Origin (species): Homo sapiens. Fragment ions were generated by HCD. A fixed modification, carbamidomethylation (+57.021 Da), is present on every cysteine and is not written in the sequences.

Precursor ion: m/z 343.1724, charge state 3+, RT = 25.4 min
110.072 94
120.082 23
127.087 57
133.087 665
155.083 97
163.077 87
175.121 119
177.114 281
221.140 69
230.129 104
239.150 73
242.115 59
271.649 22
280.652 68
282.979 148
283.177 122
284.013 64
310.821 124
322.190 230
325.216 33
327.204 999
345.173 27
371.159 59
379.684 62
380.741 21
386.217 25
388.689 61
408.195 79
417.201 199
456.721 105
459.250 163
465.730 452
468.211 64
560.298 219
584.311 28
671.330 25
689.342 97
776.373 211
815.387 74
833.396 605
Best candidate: PPGSETHFR
Estimated confidence: near certain, 99%
Mass error: +6.9 ppm; Intensity explained: 57%; Source protein: BolA-like protein 1 (BOLA1, Q9Y3E2); Protein's organism: Homo sapiens; Measured neutral mass: 1026.495 Da; Order taken from the database: none
Ion assignments: 110.07: H immonium; 120.08: F immonium; 127.09: int. PG-CO; 155.08: int. PG; 175.12: y1+; 230.13: y3++; 242.12: int. PGS; 271.65: y4-H2O++; 280.65: y4++; 310.82: y8+++; 322.19: y2+; 345.17: y5++; 371.16: int. PGSE; 379.68: y6-H2O++; 388.69: y6++; 408.20: y7-H2O++; 417.20: y7++; 456.72: y8-H2O++; 459.25: y3+; 465.73: y8++; 468.21: b5+; 560.30: y4+; 671.33: y5-H2O+; 689.34: y5+; 776.37: y6+; 815.39: y7-H2O+; 833.40: y7+